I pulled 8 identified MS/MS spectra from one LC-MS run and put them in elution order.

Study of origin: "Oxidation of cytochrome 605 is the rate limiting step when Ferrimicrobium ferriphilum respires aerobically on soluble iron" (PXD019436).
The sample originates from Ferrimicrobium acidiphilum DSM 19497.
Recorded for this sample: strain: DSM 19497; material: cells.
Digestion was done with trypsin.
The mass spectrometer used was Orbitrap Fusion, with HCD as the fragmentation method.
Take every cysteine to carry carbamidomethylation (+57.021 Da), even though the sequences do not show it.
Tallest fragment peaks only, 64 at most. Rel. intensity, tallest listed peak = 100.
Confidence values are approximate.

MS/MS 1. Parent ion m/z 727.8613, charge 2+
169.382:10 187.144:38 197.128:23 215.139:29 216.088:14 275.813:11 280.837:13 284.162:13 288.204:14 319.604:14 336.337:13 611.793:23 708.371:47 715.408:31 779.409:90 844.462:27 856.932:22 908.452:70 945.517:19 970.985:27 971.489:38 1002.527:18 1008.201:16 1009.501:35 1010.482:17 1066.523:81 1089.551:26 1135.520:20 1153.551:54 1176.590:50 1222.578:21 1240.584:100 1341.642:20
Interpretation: LTSSGTEATM[Oxidation]TALR - 0.99
Precursor mass error: -0.1 ppm
What each peak is:
  187.144 a2+
  197.128 b2-H2O+
  215.139 b2+
  284.162 b3-H2O+
  288.204 y2+
  611.793 y12-H2O++
  708.371 y6+
  715.408 y7-CH4SO+
  779.409 y7+
  908.452 y8+
  1002.527 y10-CH4SO+
  1009.501 y9+
  1066.523 y10+
  1089.551 y11-CH4SO+
  1153.551 y11+
  1176.590 y12-CH4SO+
  1222.578 y12-H2O+
  1240.584 y12+
  1341.642 y13+

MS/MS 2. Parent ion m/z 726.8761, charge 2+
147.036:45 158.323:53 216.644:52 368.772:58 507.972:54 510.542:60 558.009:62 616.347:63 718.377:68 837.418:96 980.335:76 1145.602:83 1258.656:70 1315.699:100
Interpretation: HGLEASEIGANQVK - 0.90
Precursor mass error: +0.5 ppm
What each peak is:
  616.347 y6+
  837.418 b8+
  1315.699 y13+

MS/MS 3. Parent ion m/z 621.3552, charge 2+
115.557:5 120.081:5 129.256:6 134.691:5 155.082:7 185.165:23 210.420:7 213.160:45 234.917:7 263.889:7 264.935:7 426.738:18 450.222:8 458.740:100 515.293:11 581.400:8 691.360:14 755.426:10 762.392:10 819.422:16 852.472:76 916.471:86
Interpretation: VLIPGAAGIAGM[Oxidation]R - 0.90
Precursor mass error: -0.3 ppm
What each peak is:
  155.082 internal PG
  185.165 a2+
  213.160 b2+
  426.738 y10-CH4SO++
  450.222 y10-NH3++
  458.740 y10++
  691.360 y7+
  762.392 y8+
  819.422 y9+
  852.472 y10-CH4SO+
  916.471 y10+

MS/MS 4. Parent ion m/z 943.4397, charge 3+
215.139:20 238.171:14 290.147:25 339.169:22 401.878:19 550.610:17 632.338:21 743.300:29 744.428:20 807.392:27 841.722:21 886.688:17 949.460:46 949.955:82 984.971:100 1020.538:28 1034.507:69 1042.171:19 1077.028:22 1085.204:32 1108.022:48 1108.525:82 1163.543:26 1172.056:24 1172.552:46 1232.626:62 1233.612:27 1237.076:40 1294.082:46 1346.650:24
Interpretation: ELNEQM[Oxidation]VAGVEHENPDEFILLDDR - 0.90
Precursor mass error: +0.1 ppm
What each peak is:
  215.139 a2+
  290.147 y2+
  339.169 b3-H2O+
  743.300 b6-H2O+
  744.428 y6+
  949.460 y16++
  949.955 y16++ iso1
  984.971 y17++
  1020.538 y8+
  1034.507 y18++
  1108.022 y19++
  1108.525 y19++ iso1
  1163.543 y20-NH3++
  1172.056 y20++
  1172.552 y20++ iso1
  1232.626 y10+
  1346.650 y11+

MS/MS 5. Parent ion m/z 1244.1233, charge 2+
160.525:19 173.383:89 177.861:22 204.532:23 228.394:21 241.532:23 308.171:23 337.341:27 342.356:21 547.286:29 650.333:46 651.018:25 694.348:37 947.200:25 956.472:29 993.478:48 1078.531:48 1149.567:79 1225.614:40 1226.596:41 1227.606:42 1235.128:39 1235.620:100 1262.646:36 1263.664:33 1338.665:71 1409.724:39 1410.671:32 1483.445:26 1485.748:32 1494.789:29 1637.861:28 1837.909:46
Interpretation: GHLDNISNNLFLGVNNAFGSQAGK - 0.90
Precursor mass error: +0.7 ppm
What each peak is:
  308.171 b3+
  547.286 y6+
  650.333 b6+
  694.348 y7+
  993.478 y10+
  1078.531 b10+
  1149.567 y12+
  1225.614 b11+
  1235.128 parent-H2O++
  1235.620 parent-NH3++
  1262.646 y13+
  1338.665 b12+
  1409.724 y14+
  1494.789 b14+
  1837.909 y18+

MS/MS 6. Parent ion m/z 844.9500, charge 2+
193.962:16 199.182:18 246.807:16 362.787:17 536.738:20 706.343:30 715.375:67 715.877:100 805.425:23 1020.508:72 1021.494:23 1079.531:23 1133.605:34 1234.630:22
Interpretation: ILNNTITNVTGNSTAR - 0.90
Precursor mass error: +0.1 ppm
What each peak is:
  199.182 a2+
  706.343 y7+
  805.425 y8+
  1020.508 y10+
  1133.605 y11+
  1234.630 y12+

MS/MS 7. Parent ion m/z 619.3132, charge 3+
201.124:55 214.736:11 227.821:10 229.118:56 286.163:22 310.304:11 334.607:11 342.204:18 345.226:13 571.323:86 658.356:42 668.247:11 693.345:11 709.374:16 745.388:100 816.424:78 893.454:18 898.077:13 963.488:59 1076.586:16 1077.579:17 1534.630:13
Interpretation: DLIYSGMLFASSPEGLR - 0.99
Precursor mass error: -0.4 ppm
What each peak is:
  201.124 a2+
  229.118 b2+
  286.163 y5++
  342.204 b3+
  345.226 y3+
  571.323 y5+
  658.356 y6+
  745.388 y7+
  816.424 y8+
  893.454 b8+
  963.488 y9+
  1076.586 y10+

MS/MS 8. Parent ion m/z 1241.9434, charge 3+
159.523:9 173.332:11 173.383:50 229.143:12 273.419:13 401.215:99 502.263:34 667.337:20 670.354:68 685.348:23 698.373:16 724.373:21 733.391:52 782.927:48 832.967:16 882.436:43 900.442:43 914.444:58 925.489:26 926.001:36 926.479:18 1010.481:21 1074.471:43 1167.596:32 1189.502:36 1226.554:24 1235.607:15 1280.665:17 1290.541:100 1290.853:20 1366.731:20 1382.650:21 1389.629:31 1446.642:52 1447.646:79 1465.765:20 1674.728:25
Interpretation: GVGEAGTIGSAPAVINAVVDALSDLGVTDCPM[Oxidation]PATPER - 0.90
Precursor mass error: -1.3 ppm
What each peak is:
  401.215 y3+
  502.263 y4+
  667.337 b8-H2O+
  670.354 y6+
  685.348 b8+
  724.373 b9-H2O+
  882.436 b11-H2O+
  900.442 b11+
  914.444 y8+
  1074.471 y9+
  1167.596 b14+
  1189.502 y10+
  1226.554 y11-CH4SO+
  1280.665 b15+
  1290.541 y11+
  1389.629 y12+
  1446.642 y13+
  1447.646 y13+ iso1
  1465.765 b17+
  1674.728 y15+